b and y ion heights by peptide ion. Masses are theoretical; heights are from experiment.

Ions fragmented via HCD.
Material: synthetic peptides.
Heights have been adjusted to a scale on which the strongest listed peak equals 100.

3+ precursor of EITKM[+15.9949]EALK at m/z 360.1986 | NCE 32
735.407 <7> y6
607.312 <40> y5
475.273 <5> y8^2
460.277 <23> y4
418.731 <24> y7^2
368.207 <16> y6^2
331.234 <26> y3
260.197 <34> y2
147.113 <100> y1

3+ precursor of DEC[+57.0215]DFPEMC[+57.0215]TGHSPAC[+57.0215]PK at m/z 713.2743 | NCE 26
1114.477 <1> y10
954.446 <1> y9
947.373 <21> y16^2
867.358 <28> y15^2
853.398 <3> y8
809.844 <29> y14^2
736.310 <100> y13^2
687.784 <5> y12^2
667.203 <4> b5
659.318 <3> y6
623.262 <6> y11^2
572.286 <3> y5
557.742 <1> y10^2
520.134 <11> b4
405.107 <7> b3
245.077 <12> b2
244.166 <6> y2

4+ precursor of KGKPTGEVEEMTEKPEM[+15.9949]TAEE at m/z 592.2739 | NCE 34
1186.577 <3> b11
1055.537 <9> b10
1009.974 <2> b18^2
959.450 <4> b17^2
926.494 <7> b9
885.933 <4> b16^2
797.452 <9> b8
772.885 <2> b14^2
740.345 <1> b20^3
708.837 <5> b13^2
698.383 <9> b7
697.331 <1> b19^3
673.652 <2> b18^3
644.316 <8> b12^2
639.969 <5> b17^3
593.792 <15> b11^2
590.957 <6> b16^3
528.272 <37> b10^2
512.319 <1> b5
463.751 <18> b9^2
429.880 <1> b12^3
399.229 <10> b8^2
349.695 <5> b7^2
348.140 <1> y3
314.219 <8> b3
277.103 <13> y2
186.124 <5> b2
148.060 <100> y1

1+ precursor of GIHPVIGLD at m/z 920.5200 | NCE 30
787.482 <19> b8
750.414 <14> y7
674.398 <10> b7
617.377 <36> b6
613.356 <75> y6
504.293 <40> b5
417.234 <25> y4
405.224 <13> b4
308.172 <100> b3

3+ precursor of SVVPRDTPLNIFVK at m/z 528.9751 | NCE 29
830.513 <3> y7
755.405 <5> b7
749.443 <3> y13^2
733.461 <2> y6
699.909 <100> y12^2
650.375 <76> y11^2
620.377 <7> y5
601.848 <1> y10^2
506.334 <2> y4
415.760 <4> y7^2
393.250 <7> y3
286.176 <3> b3
246.181 <6> y2
187.108 <33> b2
147.113 <7> y1

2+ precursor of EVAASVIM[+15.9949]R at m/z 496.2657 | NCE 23
763.413 <89> y7
692.376 <42> y6
621.339 <100> y5
534.307 <33> y4
458.225 <3> b5
435.238 <43> y3
431.744 <2> y8^2
382.210 <17> y7^2
371.193 <6> b4
346.692 <12> y6^2
322.154 <11> y2
311.173 <5> y5^2
300.155 <12> b3
229.118 <32> b2
175.119 <5> y1

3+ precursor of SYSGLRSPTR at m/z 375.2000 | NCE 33
518.780 <14> y9^2
460.251 <15> y4
437.249 <100> y8^2
393.733 <10> y7^2
373.219 <7> y3
365.222 <2> y6^2
308.680 <1> y5^2
251.103 <4> b2
175.119 <18> y1

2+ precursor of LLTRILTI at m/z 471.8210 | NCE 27
829.551 <24> y7
811.540 <33> b7
716.466 <100> y6
710.492 <50> b6
615.419 <4> y5
597.408 <16> b5
484.324 <9> b4
406.274 <6> b7^2
355.750 <2> b6^2
346.234 <1> y3
328.223 <2> b3
299.208 <3> b5^2
233.150 <45> y2
227.175 <21> b2
132.102 <27> y1

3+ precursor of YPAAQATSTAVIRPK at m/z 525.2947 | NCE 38
1242.716 <2> y12
1171.679 <3> y11
1043.621 <15> y10
972.584 <21> y9
891.421 <1> b9
871.536 <36> y8
784.504 <29> y7
705.907 <2> y14^2
703.341 <6> b7
683.456 <86> y6
665.859 <7> b13^2
621.862 <2> y12^2
612.419 <98> y5
602.293 <20> b6
531.256 <23> b5
513.351 <100> y4
486.795 <2> y9^2
403.198 <9> b4
400.267 <26> y3
392.756 <4> y7^2
342.232 <5> y6^2
332.160 <10> b3
306.713 <13> y5^2
261.123 <16> b2
244.166 <24> y2
147.113 <17> y1

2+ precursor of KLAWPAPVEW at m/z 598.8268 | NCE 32
992.556 <66> b9
884.430 <6> y7
863.514 <69> b8
698.351 <17> y6
667.393 <90> b6
601.298 <4> y5
596.355 <5> b5
530.261 <39> y4
499.303 <46> b4
382.726 <11> b7^2
334.200 <8> b6^2
334.140 <17> y2
313.223 <10> b3
298.681 <7> b5^2
242.186 <6> b2
205.097 <100> y1

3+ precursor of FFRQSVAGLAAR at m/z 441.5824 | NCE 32
893.463 <11> b8
836.441 <2> b7
765.404 <15> b6
744.436 <1> y8
666.336 <35> b5
657.404 <4> y7
588.336 <16> y11^2
579.304 <6> b4
558.336 <100> y6
514.802 <12> y10^2
487.299 <80> y5
451.245 <7> b3
430.277 <17> y4
333.672 <4> b5^2
317.193 <43> y3
295.144 <2> b2
290.156 <1> b4^2
246.156 <9> y2
215.642 <4> y4^2
175.119 <21> y1

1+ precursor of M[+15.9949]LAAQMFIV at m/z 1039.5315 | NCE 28
922.453 <31> b8
809.368 <62> b7
662.300 <100> b6
531.260 <40> b5
403.201 <50> b4
332.164 <86> b3
261.127 <50> b2

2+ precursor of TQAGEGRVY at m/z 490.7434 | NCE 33
879.432 <2> y8
751.373 <100> y7
680.336 <36> y6
623.315 <5> y5
494.272 <19> y4
301.151 <5> b3
230.114 <34> b2
182.081 <3> y1

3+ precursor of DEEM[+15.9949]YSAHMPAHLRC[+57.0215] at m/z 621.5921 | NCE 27
884.423 <22> y7
809.850 <26> y13^2
753.382 <100> y6
745.328 <38> y12^2
671.811 <40> y11^2
590.279 <40> y10^2
585.293 <19> y4
546.763 <7> y9^2
521.155 <9> b4
511.245 <24> y8^2
490.177 <5> b8^2
448.234 <11> y3
442.715 <13> y7^2
377.195 <28> y6^2
374.119 <29> b3
335.150 <5> y2
293.150 <10> y4^2
245.077 <79> b2
179.048 <56> y1